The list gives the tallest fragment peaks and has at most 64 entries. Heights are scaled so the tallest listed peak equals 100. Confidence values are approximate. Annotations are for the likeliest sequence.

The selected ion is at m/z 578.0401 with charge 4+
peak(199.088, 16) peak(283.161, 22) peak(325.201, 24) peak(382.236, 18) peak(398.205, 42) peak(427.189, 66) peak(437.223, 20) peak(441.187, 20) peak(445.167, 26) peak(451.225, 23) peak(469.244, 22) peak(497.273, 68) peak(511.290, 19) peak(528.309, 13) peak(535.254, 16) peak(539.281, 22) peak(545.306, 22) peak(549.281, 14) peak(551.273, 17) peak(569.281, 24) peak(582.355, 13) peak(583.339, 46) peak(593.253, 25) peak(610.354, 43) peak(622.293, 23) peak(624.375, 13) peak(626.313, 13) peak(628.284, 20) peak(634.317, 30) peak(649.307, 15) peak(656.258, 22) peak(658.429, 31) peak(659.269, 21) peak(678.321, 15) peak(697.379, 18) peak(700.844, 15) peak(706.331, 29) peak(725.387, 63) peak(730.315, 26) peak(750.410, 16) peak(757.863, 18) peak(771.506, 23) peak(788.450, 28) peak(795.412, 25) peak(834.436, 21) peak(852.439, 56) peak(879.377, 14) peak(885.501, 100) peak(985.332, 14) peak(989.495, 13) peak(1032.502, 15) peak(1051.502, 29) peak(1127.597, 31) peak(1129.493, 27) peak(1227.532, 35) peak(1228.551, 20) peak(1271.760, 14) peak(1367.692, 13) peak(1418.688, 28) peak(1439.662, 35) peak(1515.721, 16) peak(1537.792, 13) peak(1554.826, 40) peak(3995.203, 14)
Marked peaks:
y6++	398.205
b5+	497.273
y4+	583.339
b6+	610.354
int PDWHL	649.307
y12-NH3++	700.844
y13++	757.863
y6+	795.412
y7-H2O+	834.436
y7+	852.439
y8+	989.495
Peptide: GPKVDINAPDVDVHGPDWHLK
Posterior probability: 90%
Formula: C104H157N29O31; Calculated monoisotopic mass: 2308.1600 Da; Precursor error: -12.4 ppm; Bond coverage: 7 of 20; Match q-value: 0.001; Protein match: Neuroblast differentiation-associated protein AHNAK (AHNAK, Q09666); Position in protein: 3581-3601; Measured neutral mass: 2308.131 Da; Order not fixed by the main ion series: G1-D5, N7-A8, P9-V13, P16-D17, W18-K21

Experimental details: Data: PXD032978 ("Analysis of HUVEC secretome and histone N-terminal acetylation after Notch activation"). The sample was taken from Homo sapiens. Conditioned medium acetone-precipitated, or histones extracted by kit; DTT/iodoacetamide, trypsin digestion, C18 stage-tip desalting; nanoElute C18 gradient 2-35% acetonitrile; timsTOF Pro DDA-PASEF positive mode. Conditions of this sample: strain: HUVEC; method: timsTOF Pro DDA-PASEF positive mode, C18 nanoLC. Digestion protease: trypsin.